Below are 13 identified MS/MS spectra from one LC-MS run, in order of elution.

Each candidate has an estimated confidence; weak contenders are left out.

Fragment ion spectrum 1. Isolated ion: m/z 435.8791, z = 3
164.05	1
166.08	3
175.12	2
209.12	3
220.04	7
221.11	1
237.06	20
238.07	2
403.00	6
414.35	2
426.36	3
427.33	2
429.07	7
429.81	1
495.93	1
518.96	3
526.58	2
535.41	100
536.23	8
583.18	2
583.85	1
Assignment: VHPDFFHHNR
Assignment confidence: 90%
Modified residues: none; Calculated monoisotopic mass: 1304.6163 Da; Organism: Trypanosoma brucei
Fragment matches: 209.12 (a2), 237.06 (b2), 403.00 (y9³⁺), 426.36 (y3), 429.07 (y6²⁺), 535.41 (y8²⁺)

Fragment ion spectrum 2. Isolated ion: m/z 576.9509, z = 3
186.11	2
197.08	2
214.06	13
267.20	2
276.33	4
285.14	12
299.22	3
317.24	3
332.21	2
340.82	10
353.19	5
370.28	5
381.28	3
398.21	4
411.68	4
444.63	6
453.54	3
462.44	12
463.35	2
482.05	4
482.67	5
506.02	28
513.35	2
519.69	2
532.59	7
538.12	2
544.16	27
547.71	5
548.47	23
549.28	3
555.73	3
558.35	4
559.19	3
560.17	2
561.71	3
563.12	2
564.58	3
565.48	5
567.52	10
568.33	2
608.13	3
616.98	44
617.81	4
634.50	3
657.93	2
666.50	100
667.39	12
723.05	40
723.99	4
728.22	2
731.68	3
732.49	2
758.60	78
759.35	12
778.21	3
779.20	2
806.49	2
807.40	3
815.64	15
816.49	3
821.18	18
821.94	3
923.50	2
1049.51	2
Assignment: VNAIVHGDQDEYGRR
Assignment confidence: 99%
Modified residues: none; Calculated monoisotopic mass: 1727.8339 Da; Organism: Trypanosoma brucei
Fragment matches: 197.08 (b2-NH3), 214.06 (b2), 276.33 (y4²⁺), 285.14 (b3), 340.82 (y5²⁺), 381.28 (b4-NH3), 462.44 (y7²⁺), 506.02 (y13³⁺), 519.69 (y8²⁺), 544.16 (y14³⁺), 548.47 (y9²⁺), 616.98 (y10²⁺), 634.50 (b6), 666.50 (y11²⁺), 723.05 (y12²⁺), 758.60 (y13²⁺), 815.64 (y14²⁺), 923.50 (y7), 1049.51 (b10)

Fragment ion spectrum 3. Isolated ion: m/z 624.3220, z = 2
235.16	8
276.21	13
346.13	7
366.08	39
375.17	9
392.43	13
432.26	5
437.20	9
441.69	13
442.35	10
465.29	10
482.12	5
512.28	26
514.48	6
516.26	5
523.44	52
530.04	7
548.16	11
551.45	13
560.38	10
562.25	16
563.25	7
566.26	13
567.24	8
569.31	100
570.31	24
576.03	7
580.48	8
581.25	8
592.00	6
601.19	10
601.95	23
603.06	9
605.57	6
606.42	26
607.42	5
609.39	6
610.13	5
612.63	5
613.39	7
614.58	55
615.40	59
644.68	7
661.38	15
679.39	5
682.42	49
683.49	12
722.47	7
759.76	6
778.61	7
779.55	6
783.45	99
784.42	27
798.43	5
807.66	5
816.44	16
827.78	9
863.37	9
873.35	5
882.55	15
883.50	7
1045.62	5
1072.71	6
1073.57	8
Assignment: SDYVTLGHVTR
Assignment confidence: 99%
Modified residues: none; Calculated monoisotopic mass: 1246.6306 Da; Organism: Trypanosoma brucei
Fragment matches: 276.21 (y2), 366.08 (b3), 375.17 (y3), 392.43 (y7²⁺), 437.20 (a4), 441.69 (y8²⁺), 465.29 (b4), 512.28 (y4), 523.44 (y9²⁺), 548.16 (b5-H2O), 566.26 (b5), 569.31 (y5), 570.31 (y5 isotope), 615.40 (precursor-H2O²⁺), 661.38 (b6-H2O), 679.39 (b6), 682.42 (y6), 683.49 (y6 isotope), 783.45 (y7), 784.42 (y7 isotope), 873.35 (b8), 882.55 (y8), 883.50 (y8 isotope), 1045.62 (y9), 1073.57 (b10)

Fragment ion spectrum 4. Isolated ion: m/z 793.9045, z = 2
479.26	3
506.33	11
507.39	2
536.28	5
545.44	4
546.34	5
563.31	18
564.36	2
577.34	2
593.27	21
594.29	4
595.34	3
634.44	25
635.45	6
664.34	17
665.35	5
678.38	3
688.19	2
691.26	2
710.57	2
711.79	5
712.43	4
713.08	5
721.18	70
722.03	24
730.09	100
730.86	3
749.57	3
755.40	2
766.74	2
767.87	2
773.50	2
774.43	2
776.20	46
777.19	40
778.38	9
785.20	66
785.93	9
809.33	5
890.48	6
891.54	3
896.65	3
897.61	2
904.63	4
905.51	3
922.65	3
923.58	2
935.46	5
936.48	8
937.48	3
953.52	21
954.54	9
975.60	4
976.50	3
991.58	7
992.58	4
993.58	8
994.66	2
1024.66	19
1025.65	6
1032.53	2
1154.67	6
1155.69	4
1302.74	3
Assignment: QRYDFQDLAFRK
Assignment confidence: 99%
Modified residues: none; Calculated monoisotopic mass: 1585.8001 Da; Organism: Trypanosoma brucei
Fragment matches: 545.44 (b4-H2O), 546.34 (b4-NH3), 563.31 (b4), 564.36 (b4 isotope), 634.44 (y5), 635.45 (y5 isotope), 710.57 (b5), 721.18 (b11²⁺ or y11-H2O²⁺), 730.09 (y11²⁺), 749.57 (y6), 785.20 (precursor-H2O²⁺), 935.46 (b7-H2O), 936.48 (b7-NH3), 937.48 (b7-NH3 isotope), 953.52 (b7), 954.54 (b7 isotope), 1024.66 (y8), 1025.65 (y8 isotope), 1302.74 (y10)

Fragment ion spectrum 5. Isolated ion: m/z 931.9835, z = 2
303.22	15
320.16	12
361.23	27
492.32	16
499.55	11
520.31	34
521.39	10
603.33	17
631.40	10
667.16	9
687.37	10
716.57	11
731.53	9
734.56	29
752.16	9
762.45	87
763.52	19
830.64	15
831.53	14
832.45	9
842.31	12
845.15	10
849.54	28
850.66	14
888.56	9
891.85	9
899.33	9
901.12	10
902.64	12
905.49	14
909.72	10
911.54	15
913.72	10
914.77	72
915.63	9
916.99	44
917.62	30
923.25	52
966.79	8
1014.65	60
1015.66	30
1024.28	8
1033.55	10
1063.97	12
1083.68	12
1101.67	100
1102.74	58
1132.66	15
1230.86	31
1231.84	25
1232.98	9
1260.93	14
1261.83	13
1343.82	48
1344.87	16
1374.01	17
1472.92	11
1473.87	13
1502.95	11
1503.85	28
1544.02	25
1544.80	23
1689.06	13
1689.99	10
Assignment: YRAELESPSVQLESVR
Assignment confidence: 99%
Modified residues: none; Calculated monoisotopic mass: 1861.9534 Da; Organism: Trypanosoma brucei
Fragment matches: 303.22 (b2-NH3), 320.16 (b2), 361.23 (y3), 492.32 (a4), 520.31 (b4), 521.39 (b4 isotope), 603.33 (y5), 731.53 (y6), 734.56 (a6), 752.16 (b13²⁺), 762.45 (b6), 763.52 (b6 isotope), 830.64 (y7), 845.15 (b15²⁺), 849.54 (b7), 917.62 (y8), 923.25 (precursor-H2O²⁺), 1014.65 (y9), 1015.66 (y9 isotope), 1033.55 (b9), 1083.68 (y10-H2O), 1101.67 (y10), 1102.74 (y10 isotope), 1132.66 (b10), 1230.86 (y11), 1231.84 (y11 isotope), 1343.82 (y12), 1344.87 (y12 isotope), 1472.92 (y13), 1473.87 (y13 isotope), 1502.95 (b13), 1544.02 (y14), 1689.06 (b15), 1689.99 (b15 isotope)

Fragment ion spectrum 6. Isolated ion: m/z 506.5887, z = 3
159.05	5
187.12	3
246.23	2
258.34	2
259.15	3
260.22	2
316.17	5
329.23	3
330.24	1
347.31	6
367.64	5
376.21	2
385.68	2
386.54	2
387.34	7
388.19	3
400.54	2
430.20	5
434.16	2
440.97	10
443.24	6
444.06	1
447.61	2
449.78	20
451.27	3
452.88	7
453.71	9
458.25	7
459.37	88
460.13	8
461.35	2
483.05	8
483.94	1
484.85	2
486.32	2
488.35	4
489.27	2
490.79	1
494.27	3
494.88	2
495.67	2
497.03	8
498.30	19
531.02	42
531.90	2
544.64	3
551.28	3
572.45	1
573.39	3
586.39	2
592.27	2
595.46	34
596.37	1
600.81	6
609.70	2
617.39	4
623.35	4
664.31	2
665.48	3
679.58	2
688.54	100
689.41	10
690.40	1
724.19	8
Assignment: AAWEGVMREDVVR
Assignment confidence: 99%
Modified residues: none; Calculated monoisotopic mass: 1516.7456 Da; Organism: Trypanosoma brucei
Fragment matches: 159.05 (W immonium), 329.23 (b3), 387.34 (y6²⁺), 452.88 (y7²⁺), 453.71 (y11-NH3³⁺ or y11-H2O³⁺), 458.25 (b4), 459.37 (y11³⁺), 488.35 (y4), 531.02 (y9²⁺), 595.46 (y10²⁺), 617.39 (y5), 688.54 (y11²⁺)

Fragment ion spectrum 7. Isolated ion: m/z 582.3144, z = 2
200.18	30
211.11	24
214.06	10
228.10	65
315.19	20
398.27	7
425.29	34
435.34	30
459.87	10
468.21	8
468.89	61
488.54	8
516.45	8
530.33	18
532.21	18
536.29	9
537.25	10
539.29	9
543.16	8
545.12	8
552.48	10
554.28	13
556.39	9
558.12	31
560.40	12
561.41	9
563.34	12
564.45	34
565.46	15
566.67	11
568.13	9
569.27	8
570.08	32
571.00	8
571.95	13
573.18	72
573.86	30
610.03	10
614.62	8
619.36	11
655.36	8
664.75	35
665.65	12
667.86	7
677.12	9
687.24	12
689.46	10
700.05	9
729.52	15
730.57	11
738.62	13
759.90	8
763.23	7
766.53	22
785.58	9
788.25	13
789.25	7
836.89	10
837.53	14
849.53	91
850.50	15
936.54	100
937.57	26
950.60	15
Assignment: NLSPM[+15.9949]GIFLR
Assignment confidence: 85%
Modified residues: oxidation on M5; Calculated monoisotopic mass: 1162.6169 Da; Organism: Trypanosoma brucei
Fragment matches: 200.18 (a2), 211.11 (b2-NH3), 228.10 (b2), 315.19 (b3), 425.29 (y7²⁺), 435.34 (y3), 468.89 (y8²⁺), 516.45 (y9-H2O²⁺), 530.33 (y4-H2O), 573.18 (precursor-H2O²⁺), 729.52 (b7), 849.53 (y7), 850.50 (y7 isotope), 936.54 (y8), 937.57 (y8 isotope)

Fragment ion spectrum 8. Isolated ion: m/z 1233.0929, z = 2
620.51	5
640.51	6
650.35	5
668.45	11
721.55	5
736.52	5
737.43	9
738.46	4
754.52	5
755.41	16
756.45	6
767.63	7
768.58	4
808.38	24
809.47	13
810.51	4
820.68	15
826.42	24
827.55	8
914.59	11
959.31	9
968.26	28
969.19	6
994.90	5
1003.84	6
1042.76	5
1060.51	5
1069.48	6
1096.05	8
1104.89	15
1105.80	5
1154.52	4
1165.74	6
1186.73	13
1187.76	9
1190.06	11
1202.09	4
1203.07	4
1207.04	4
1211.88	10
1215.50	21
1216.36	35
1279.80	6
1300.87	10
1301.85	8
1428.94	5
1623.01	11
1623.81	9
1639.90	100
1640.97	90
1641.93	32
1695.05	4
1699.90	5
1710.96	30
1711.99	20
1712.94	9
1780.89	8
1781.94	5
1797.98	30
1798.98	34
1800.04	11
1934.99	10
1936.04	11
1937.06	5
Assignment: GTVAMAHSAPNQNGSQFFFNLAR
Assignment confidence: 99%
Modified residues: none; Calculated monoisotopic mass: 2464.1706 Da; Organism: Trypanosoma brucei
Fragment matches: 620.51 (y5), 650.35 (b7-H2O), 668.45 (b7), 737.43 (b8-H2O), 755.41 (b8), 756.45 (b8 isotope), 767.63 (y6), 768.58 (y6 isotope), 808.38 (b9-H2O), 809.47 (b9-H2O isotope), 820.68 (y14²⁺), 826.42 (b9), 827.55 (b9 isotope), 914.59 (y7), 968.26 (y17²⁺), 1042.76 (y8), 1104.89 (y20²⁺), 1165.74 (b12), 1186.73 (y10), 1187.76 (y10 isotope), 1279.80 (b13), 1300.87 (y11), 1301.85 (y11 isotope), 1428.94 (y12), 1639.90 (y14), 1640.97 (y14 isotope), 1710.96 (y15), 1711.99 (y15 isotope), 1780.89 (y16-NH3), 1781.94 (y16-NH3 isotope), 1797.98 (y16), 1798.98 (y16 isotope), 1934.99 (y17), 1936.04 (y17 isotope)

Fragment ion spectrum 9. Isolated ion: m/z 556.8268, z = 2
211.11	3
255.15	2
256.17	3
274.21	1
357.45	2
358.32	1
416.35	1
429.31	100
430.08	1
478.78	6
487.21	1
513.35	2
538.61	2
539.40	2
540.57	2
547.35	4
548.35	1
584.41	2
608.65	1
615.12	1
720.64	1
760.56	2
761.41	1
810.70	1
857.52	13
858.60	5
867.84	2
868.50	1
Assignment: VGVPPIFEVR
Assignment confidence: 90%
Modified residues: none; Calculated monoisotopic mass: 1111.6390 Da; Organism: Trypanosoma brucei
Fragment matches: 429.31 (y7²⁺), 478.78 (y8²⁺), 760.56 (y6), 857.52 (y7), 858.60 (y7 isotope)

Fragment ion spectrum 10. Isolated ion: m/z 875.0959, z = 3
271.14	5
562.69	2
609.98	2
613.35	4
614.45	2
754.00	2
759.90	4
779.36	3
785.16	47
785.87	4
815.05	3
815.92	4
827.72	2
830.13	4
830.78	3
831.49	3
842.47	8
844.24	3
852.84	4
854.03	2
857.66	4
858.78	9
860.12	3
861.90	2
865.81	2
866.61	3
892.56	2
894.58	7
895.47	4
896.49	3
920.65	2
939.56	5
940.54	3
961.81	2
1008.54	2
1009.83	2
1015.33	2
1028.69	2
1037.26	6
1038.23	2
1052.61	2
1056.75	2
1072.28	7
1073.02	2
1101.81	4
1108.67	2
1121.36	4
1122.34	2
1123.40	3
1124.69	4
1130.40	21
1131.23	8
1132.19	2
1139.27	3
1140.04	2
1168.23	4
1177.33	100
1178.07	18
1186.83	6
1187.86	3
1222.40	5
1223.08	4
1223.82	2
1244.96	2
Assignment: NGVPLSTDGEPVSSYLDGLNQPHAR
Assignment confidence: 90%
Modified residues: none; Calculated monoisotopic mass: 2622.2674 Da; Organism: Trypanosoma brucei
Fragment matches: 271.14 (b3), 785.16 (y22³⁺), 866.61 (b17²⁺), 920.65 (y17²⁺), 1028.69 (y19²⁺), 1177.33 (y22²⁺)

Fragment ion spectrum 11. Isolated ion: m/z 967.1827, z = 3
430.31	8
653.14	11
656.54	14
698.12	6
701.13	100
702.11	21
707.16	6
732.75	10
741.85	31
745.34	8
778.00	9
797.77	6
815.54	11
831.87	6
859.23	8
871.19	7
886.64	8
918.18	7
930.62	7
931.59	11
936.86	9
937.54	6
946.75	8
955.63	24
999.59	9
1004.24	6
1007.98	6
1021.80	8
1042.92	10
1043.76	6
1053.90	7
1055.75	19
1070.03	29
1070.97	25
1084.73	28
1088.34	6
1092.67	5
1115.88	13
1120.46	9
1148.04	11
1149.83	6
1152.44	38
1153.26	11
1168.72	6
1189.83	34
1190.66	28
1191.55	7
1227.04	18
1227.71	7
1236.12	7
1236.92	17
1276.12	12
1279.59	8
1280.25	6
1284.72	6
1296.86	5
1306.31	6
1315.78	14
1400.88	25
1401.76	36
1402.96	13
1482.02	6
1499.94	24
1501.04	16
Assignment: KFTPVEIAPTVGATSPPYLC[+57.0215]NLISAPR
Assignment confidence: 90%
Modified residues: carbamidomethylation on C20; Calculated monoisotopic mass: 2898.5314 Da; Organism: Trypanosoma brucei
Fragment matches: 430.31 (y4), 656.54 (y6), 698.12 (b14-H2O²⁺), 701.13 (y12²⁺), 707.16 (b14²⁺), 815.54 (b7), 859.23 (y16²⁺), 886.64 (b8), 930.62 (y8), 955.63 (a9), 1084.73 (b10), 1279.59 (b24²⁺), 1400.88 (y12), 1499.94 (b15), 1501.04 (b15 isotope)

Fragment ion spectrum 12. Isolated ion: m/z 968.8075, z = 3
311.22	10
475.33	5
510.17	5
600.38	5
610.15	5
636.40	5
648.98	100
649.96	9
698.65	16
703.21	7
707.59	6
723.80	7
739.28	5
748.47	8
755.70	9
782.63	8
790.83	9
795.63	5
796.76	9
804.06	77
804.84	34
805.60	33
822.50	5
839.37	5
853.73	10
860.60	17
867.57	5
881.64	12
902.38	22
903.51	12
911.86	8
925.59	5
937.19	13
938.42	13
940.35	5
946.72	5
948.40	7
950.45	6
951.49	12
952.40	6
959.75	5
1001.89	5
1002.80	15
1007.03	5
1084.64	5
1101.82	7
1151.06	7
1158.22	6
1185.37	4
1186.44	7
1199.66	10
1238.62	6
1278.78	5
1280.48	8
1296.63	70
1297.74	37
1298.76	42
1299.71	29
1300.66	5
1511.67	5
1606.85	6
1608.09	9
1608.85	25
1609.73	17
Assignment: WWHTQYPWLPNVPPEAAQIDEAQK
Assignment confidence: 99%
Modified residues: none; Calculated monoisotopic mass: 2903.4031 Da; Organism: Trypanosoma brucei
Fragment matches: 475.33 (y4), 510.17 (b3), 600.38 (y11²⁺), 648.98 (y12²⁺), 698.65 (y13²⁺ or b10²⁺), 739.28 (b5), 755.70 (y14²⁺ or b11²⁺), 804.06 (y15²⁺), 853.73 (b13²⁺), 860.60 (y16²⁺), 902.38 (b6), 903.51 (b6 isotope), 1084.64 (y10-H2O), 1101.82 (b18²⁺), 1158.22 (b19²⁺), 1199.66 (y11), 1296.63 (y12), 1297.74 (y12 isotope), 1298.76 (b9), 1299.71 (b9 isotope), 1606.85 (y15), 1608.85 (b12), 1609.73 (b12 isotope)

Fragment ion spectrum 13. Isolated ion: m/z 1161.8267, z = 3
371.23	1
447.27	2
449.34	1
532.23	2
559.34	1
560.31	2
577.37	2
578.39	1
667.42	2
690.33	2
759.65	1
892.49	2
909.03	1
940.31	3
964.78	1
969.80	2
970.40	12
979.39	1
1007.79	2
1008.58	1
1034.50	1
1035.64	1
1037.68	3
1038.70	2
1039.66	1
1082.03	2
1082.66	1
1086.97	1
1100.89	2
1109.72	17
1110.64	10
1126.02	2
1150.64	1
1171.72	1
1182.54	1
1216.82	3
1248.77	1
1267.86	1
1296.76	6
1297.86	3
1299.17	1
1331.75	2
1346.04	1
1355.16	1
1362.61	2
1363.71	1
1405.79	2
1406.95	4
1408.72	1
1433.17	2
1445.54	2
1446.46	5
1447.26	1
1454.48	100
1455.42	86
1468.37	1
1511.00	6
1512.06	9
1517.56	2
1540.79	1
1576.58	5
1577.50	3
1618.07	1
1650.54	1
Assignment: QGFMIPSMC[+57.0215]VDGPWTC[+57.0215]VWC[+57.0215]HEQNTGWGSR
Assignment confidence: 90%
Modified residues: carbamidomethylation on C9, carbamidomethylation on C16 and carbamidomethylation on C19; Calculated monoisotopic mass: 3482.4512 Da; Organism: Trypanosoma brucei
Fragment matches: 560.31 (b5-NH3), 577.37 (b5), 1109.72 (y18²⁺), 1296.76 (y21²⁺), 1405.79 (y23²⁺), 1454.48 (y24²⁺), 1511.00 (y25²⁺), 1576.58 (y26²⁺)

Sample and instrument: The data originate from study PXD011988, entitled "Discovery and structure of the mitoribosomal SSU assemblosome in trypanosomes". Sample organism: Trypanosoma brucei brucei TREU927. Sample conditions: strain: TREU927; material: affinity-purified mitoribosomal small subunit assembly intermediate. Digestion protease: trypsin. The spectra were recorded on LTQ Orbitrap Elite. The fragment scans are low resolution (about ±0.5 m/z).